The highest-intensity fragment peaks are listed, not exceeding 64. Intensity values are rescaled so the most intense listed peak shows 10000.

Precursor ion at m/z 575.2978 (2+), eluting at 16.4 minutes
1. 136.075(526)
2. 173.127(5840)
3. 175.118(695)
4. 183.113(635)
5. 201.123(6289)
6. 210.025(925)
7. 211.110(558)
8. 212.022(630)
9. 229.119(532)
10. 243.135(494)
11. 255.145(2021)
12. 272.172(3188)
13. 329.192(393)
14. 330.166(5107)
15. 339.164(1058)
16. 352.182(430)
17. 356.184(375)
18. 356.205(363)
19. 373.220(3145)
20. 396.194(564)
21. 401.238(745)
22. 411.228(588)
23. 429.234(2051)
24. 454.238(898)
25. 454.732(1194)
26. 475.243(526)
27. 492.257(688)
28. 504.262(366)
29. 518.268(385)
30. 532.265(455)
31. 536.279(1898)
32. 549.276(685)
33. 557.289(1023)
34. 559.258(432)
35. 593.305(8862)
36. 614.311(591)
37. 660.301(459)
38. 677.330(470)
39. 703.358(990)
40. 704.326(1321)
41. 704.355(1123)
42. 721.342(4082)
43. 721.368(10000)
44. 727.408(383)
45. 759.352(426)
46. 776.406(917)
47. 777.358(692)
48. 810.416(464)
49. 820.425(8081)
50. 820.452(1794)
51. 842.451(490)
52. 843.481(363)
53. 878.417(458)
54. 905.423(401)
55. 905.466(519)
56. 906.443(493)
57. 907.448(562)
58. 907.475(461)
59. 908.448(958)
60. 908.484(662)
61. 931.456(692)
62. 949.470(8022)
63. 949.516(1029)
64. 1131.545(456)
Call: SLEVQGYTPR
Posterior probability: 99%
Precursor mass error: -1.3 ppm
Share of listed intensity explained: 76%
Backbone bonds with an ion: 8 of 9
Precursor neutral mass: 1148.581 Da
Peak labels:
721.368  y6
593.305  y5
820.425  y7
949.470  y8
201.123  b2
173.127  a2
330.166  b3
272.172  y2
373.220  y3
429.234  b4
255.145  y2-NH3
536.279  y4
704.326  y6-NH3
557.289  b5
703.358  y6-H2O
401.238  a4
175.118  y1
777.358  b7
931.456  y8-H2O
183.113  b2-H2O
614.311  b6
411.228  b4-H2O
211.110  int(EV-H2O)
229.119  int(EV)
136.075  Imm-Y
475.243  y8^2
243.135  int(LE)
878.417  b8
352.182  y6-H2O^2
759.352  b7-H2O
518.268  y4-H2O
356.184  y3-NH3

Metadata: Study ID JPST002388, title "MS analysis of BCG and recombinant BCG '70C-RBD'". The sample: organism: Mycobacterium bovis BCG; medium: Sauton medium; extract: SDS-PAGE gel band, in-gel trypsin digest. Enzyme: trypsin. The experiment used TripleTOF 5600 as its mass spectrometer.